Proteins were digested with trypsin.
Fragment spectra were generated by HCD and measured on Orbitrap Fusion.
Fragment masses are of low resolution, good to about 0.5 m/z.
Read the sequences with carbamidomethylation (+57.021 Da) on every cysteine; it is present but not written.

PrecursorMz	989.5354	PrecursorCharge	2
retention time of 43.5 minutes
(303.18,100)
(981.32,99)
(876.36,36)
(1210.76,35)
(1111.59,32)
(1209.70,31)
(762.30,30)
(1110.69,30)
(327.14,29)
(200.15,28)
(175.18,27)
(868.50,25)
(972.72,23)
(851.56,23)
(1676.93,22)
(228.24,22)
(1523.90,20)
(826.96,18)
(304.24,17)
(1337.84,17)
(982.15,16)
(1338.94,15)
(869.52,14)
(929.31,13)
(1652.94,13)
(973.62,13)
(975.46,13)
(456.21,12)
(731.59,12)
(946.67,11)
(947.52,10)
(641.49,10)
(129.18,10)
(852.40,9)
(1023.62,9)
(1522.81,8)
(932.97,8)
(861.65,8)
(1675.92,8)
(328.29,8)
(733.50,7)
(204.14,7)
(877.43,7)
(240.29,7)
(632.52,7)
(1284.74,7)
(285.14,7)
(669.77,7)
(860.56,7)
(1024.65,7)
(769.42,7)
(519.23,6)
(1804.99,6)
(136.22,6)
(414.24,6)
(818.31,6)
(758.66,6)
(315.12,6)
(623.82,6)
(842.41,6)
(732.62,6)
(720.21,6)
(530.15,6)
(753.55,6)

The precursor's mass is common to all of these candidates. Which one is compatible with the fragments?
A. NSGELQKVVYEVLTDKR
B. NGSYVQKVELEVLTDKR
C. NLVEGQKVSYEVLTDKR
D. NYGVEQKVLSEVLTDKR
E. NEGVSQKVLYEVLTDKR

NLVEGQKVSYEVLTDKR (C).

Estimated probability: 99%
Annotation: imm. Y (136.22), y1+ (175.18), a2+ (200.15), b2+ (228.24), y2-H2O+ (285.14), y2+ (303.18), b3+ (327.14), b4+ (456.21), y4+ (519.23), y5+ (632.52), b6+ (641.49), y11++ (669.77), y6+ (731.59), y6+ isotope (732.62), y12++ (733.50), y13++ (762.30), b7+ (769.42), y7-H2O+ (842.41), b8-NH3+ (851.56), b8-NH3+ isotope (852.40), y7+ (860.56), b8+ (868.50), b8+ isotope (869.52), y15++ (876.36), y8+ (1023.62), y8+ isotope (1024.65), y9+ (1110.69), y10+ (1209.70), y11+ (1337.84), y11+ isotope (1338.94), y13+ (1522.81), b15+ (1675.92)